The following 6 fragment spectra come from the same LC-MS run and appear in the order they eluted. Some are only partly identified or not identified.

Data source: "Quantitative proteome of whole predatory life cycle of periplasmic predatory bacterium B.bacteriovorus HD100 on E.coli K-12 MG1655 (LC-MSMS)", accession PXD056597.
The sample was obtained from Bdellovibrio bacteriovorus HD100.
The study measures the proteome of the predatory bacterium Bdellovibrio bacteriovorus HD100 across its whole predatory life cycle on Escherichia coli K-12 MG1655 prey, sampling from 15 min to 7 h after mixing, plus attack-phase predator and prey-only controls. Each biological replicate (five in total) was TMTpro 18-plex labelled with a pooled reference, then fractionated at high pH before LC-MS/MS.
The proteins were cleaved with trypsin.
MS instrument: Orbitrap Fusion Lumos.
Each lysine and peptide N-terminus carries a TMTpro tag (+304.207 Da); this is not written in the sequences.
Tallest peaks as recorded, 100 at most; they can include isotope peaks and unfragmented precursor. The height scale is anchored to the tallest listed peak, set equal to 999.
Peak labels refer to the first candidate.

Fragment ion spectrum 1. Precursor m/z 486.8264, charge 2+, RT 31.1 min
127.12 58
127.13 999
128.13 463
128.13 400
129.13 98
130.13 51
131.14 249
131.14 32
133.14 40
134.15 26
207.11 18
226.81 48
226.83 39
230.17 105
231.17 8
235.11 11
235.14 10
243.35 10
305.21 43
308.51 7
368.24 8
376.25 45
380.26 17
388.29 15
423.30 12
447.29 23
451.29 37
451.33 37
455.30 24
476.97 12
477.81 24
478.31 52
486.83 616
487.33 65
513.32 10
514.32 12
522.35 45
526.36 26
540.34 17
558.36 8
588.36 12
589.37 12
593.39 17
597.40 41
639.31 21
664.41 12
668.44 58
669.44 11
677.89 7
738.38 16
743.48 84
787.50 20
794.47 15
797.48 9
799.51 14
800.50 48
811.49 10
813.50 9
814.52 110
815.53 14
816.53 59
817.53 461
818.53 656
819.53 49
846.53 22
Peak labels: nothing assigned
Rank 1: none found

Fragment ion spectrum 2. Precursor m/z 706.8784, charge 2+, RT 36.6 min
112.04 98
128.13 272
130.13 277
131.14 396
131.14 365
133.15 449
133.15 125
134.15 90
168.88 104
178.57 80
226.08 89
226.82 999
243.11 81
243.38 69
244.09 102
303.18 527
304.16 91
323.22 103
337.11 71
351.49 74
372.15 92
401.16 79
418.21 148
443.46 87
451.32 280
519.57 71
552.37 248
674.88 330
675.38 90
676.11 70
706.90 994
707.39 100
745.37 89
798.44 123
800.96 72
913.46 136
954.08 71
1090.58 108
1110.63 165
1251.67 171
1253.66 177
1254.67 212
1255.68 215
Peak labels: nothing assigned
Rank 1: no peptide assigned

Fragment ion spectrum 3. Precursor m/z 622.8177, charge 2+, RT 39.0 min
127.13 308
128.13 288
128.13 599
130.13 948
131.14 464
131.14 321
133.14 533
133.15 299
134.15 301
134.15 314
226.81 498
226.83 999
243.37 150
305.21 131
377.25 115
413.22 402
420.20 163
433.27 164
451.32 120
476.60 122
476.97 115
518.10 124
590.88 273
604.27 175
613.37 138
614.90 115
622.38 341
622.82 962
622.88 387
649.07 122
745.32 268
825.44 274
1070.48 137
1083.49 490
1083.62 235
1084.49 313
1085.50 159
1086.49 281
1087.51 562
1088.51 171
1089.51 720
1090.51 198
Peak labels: nothing assigned
Rank 1: no confident match

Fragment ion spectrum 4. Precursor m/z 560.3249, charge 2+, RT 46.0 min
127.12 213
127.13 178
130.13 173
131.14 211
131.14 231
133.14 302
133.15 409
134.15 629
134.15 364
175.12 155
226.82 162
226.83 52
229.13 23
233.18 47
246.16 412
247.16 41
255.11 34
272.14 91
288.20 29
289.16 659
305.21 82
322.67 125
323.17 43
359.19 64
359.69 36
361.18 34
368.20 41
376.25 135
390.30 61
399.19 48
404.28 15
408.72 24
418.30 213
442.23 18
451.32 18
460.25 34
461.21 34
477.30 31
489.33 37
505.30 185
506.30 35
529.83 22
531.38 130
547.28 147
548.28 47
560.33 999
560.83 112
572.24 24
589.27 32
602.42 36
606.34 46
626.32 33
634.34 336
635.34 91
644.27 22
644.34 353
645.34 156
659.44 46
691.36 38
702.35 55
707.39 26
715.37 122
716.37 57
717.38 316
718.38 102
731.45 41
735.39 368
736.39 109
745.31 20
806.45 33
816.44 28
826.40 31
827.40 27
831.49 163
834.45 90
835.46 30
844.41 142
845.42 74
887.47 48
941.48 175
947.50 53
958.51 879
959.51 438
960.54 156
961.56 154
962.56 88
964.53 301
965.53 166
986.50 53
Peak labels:
reporter	127.12
reporter	127.13
reporter	130.13
reporter	131.14
reporter	131.14
reporter	133.14
reporter	133.15
reporter	134.15
reporter	134.15
y1	175.12
y2-NH3	272.14
y2	289.16
cleaved tag	305.21
a1	390.30
b1	418.30
y4	461.21
b2	531.38
prec++	560.33
prec++ isotope	560.83
y5-NH3	572.24
y5	589.27
b3	659.44
y6	702.35
b5	831.49
Rank 1: LLQGDNR
Reliability: 0.65
Lower-ranked matches: none in contention

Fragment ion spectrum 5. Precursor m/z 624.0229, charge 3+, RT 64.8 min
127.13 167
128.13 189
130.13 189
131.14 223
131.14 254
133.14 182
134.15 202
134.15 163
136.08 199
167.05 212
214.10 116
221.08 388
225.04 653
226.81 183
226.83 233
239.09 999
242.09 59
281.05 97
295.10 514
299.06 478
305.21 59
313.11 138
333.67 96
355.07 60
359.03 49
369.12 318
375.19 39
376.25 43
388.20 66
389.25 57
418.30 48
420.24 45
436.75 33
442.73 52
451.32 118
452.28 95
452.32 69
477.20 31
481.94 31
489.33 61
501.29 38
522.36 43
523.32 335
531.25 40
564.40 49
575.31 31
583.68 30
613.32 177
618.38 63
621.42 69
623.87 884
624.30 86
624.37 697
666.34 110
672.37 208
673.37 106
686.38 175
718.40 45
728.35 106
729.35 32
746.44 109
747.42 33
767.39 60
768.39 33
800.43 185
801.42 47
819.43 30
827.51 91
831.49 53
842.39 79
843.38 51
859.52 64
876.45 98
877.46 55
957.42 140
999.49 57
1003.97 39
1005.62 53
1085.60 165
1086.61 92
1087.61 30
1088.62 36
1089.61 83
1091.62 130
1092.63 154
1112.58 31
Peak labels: nothing assigned
Rank 1: unassigned

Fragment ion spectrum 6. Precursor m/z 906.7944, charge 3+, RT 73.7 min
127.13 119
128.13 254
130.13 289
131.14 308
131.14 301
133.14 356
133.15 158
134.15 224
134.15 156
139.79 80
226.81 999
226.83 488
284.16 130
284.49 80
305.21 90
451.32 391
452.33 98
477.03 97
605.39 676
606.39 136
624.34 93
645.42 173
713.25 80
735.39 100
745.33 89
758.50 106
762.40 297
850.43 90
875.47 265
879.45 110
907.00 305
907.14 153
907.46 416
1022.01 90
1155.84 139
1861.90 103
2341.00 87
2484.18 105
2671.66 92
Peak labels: nothing assigned
Rank 1: unassigned